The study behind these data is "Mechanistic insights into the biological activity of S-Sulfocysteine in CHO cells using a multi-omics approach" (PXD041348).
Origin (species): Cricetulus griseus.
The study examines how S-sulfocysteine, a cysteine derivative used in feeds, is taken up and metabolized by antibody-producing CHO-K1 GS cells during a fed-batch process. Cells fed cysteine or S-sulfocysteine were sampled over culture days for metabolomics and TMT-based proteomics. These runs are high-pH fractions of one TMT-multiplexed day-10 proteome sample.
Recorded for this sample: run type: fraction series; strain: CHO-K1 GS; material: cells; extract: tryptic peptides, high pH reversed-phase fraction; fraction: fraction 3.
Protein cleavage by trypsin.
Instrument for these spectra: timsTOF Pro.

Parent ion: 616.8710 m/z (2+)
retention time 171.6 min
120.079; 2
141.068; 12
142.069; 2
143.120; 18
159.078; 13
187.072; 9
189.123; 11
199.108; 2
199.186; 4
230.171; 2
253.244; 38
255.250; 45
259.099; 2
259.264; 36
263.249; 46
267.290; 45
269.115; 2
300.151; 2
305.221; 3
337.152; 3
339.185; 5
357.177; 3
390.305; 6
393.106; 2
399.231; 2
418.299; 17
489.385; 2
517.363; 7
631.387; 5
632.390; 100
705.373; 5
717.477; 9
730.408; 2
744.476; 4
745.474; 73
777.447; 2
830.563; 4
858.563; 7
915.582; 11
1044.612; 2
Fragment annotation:
189.12,y2 +GL
418.30,b1 +[+304.2071]-L
517.36,b2 +V
632.39,b3 +D
745.47,b4 +L
858.56,b5 +L
915.58,b6 +G
1044.61,b7 +E
300.15,y3-H2O
357.18,y4-H2O
390.31,a1
717.48,a4
830.56,a5
187.07,internal-GE
Top hit: [+304.2071]-LVDLLGEGL - very strong
Molecular formula: C50[13C]7H98N10[15N]2O17
Matched intensity: 46%
Measured neutral mass: 1231.727 Da
Peptide ends: one end was not made by the enzyme
Residues whose order the peaks leave open: G8-L9